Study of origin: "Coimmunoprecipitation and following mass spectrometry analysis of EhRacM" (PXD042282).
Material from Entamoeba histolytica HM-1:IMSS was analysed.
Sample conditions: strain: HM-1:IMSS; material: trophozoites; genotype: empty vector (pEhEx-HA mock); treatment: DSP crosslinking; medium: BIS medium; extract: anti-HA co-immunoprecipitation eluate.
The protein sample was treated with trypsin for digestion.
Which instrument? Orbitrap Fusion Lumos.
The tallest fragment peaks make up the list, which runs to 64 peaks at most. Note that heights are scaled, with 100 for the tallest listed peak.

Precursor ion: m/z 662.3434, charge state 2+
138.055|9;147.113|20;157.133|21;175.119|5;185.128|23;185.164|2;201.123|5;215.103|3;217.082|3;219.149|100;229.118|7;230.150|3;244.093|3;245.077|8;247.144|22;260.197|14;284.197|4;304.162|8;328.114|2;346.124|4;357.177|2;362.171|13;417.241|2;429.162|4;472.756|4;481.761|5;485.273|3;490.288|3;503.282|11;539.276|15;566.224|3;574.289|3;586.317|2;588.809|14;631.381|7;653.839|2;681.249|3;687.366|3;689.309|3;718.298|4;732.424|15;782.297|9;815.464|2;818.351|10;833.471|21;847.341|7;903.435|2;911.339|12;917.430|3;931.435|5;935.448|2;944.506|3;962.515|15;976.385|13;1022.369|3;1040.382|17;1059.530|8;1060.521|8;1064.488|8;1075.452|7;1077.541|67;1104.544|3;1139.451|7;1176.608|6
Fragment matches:
y1 +K: 147.113
y2 +L: 260.197
y4 +NE: 503.282
y5 +K: 631.381
y6 +T: 732.424
y7 +T: 833.471
y7(2+): 417.241
y8 +E: 962.515
y8(2+): 481.761
y9 +D: 1077.541
y9(2+): 539.276
y10 +V: 1176.608
y10(2+): 588.809
b2 +FV: 247.144
b3 +D: 362.171
b8: 935.448
b9 +E: 1064.488
y4-H2O: 485.273
y7-H2O: 815.464
y8-H2O: 944.506
y8-H2O(2+): 472.756
y9-H2O: 1059.530
y9-NH3: 1060.521
b8-H2O: 917.430
a2: 219.149
internal VD: 215.103
internal DE-CO: 217.082
internal TK: 230.150
internal NE: 244.093
internal DE: 245.077
internal DET-H2O: 328.114
internal DET: 346.124
internal NEL: 357.177
Candidate sequences:
1. FVDETTKNELK (prob. 99%)
Modifications: none
Chemical formula: C58H94N14O21
Calculated monoisotopic mass: 1322.6718 Da
Error: +0.3 ppm
Backbone bonds with an ion: 10 of 10
Neutral mass: 1322.672 Da
Order not shown by the fragments: none
Another precursor seems to contribute: ALVEETDM[Oxidation]DER/2 at m/z 662.29, with y1 175.119, b2 185.128, b3 284.197, y2 304.162, y4 566.224, y5 681.249, y6 782.297, y7 911.339, y8 1040.382, y9 1139.451